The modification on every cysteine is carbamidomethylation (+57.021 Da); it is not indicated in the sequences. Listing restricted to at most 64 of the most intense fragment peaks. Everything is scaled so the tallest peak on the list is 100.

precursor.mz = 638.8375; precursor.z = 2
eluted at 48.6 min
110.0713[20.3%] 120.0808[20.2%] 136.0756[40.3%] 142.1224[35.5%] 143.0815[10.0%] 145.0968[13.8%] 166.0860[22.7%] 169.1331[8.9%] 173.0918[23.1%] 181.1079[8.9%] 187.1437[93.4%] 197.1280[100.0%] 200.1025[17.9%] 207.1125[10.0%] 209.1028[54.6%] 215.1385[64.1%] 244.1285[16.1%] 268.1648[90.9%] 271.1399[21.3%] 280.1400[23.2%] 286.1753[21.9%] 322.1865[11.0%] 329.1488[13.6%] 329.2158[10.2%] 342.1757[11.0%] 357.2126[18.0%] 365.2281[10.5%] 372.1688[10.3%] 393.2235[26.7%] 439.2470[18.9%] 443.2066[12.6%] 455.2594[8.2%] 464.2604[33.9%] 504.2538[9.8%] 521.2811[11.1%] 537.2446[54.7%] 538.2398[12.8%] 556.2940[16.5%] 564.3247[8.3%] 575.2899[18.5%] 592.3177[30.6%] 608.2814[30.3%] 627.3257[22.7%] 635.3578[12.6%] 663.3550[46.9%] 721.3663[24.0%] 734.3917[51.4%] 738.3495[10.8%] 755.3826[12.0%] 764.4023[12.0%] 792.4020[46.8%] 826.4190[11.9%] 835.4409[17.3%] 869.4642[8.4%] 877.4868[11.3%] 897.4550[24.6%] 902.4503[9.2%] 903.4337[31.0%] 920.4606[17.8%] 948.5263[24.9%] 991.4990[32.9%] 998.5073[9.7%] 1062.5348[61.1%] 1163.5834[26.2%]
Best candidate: ITAAQALAHAYF, 0.99
Mods: none; From protein: Mitogen-activated protein kinase 14 (MAPK14, Q16539); Observed mass: 1275.660 Da
Fragment annotation:
197.1280 b2-H2O
187.1437 a2
268.1648 b3-H2O
215.1385 b2
1062.5348 y10
537.2446 y4
209.1028 int AH
792.4020 y7
136.0756 Imm-Y
991.4990 y9
903.4337 y8-NH3
608.2814 y5
393.2235 int ALAH
1163.5834 y11
948.5263 b10
721.3663 y6
280.1400 int AHA
173.0918 int TA
166.0860 y1
286.1753 b3
271.1399 int AAQ
110.0713 Imm-H
120.0808 Imm-F
439.2470 b9++
357.2126 b4
200.1025 int AQ
920.4606 y8
556.2940 b11++
244.1285 int TAA
145.0968 int TA-CO
329.1488 y2
877.4868 b9
322.1865 int LAH
342.1757 int AAQA
372.1688 int HAY
329.2158 a4
143.0815 int AA
181.1079 int AH-CO

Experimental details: Sample origin: Homo sapiens. Fragmentation by HCD.